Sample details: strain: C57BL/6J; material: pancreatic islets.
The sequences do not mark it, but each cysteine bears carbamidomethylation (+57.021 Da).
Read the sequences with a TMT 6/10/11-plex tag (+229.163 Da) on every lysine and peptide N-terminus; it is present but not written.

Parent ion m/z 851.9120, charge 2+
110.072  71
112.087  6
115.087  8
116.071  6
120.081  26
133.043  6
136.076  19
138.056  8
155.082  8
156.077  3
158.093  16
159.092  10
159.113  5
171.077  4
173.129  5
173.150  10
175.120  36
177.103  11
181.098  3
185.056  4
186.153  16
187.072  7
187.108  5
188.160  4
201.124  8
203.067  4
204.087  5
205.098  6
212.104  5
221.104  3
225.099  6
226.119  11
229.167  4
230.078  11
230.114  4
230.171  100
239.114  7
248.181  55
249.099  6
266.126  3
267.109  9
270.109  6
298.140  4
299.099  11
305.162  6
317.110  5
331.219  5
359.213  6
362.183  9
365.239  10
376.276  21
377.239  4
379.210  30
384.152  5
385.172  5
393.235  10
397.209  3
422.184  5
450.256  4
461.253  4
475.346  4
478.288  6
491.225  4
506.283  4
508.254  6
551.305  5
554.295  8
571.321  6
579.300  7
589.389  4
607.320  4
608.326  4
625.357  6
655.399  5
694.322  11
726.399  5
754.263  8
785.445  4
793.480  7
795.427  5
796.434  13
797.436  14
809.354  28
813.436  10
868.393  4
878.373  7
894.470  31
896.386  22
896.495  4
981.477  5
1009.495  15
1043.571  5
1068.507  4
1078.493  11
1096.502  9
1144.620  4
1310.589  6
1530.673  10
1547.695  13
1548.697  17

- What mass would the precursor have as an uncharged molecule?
  The expression (m/z − 1.00728) × 2 evaluates to 1701.809 Da.

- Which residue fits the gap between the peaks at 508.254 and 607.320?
  The observed gap, 99.066, agrees with the residue mass of valine (V), 99.068.

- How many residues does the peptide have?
  It has 13 residues.

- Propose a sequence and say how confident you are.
  #1 YGEN(+0.98)DSLSVEGFR (almost certain)

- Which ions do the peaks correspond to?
  175.120	y1
379.210	y3
508.254	y4
607.320	y5
894.470	y8
1310.589	y12
393.235	b1
450.256	b2
579.300	b3
694.322	b4
809.354	b5
896.386	b6
1096.502	b8
158.093	y1-17
305.162	y2-17
362.183	y3-17
491.225	y4-17
878.373	b6-18
1078.493	b8-18
365.239	a1
551.305	a3
868.393	a6
1068.507	a8
112.087	Imm-R-17
120.081	Imm-F
136.076	Imm-Y
230.171	tag ion

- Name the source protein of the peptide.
  Zinc transporter ZIP6 (Slc39a6, Q8C145), residues 65 to 77.

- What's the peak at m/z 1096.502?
  The peak at m/z 1096.502 is b8: the first 8 residues (YGENDSLS), charge 1+.

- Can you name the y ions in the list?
  y1, y3, y4, y5, y8 and y12.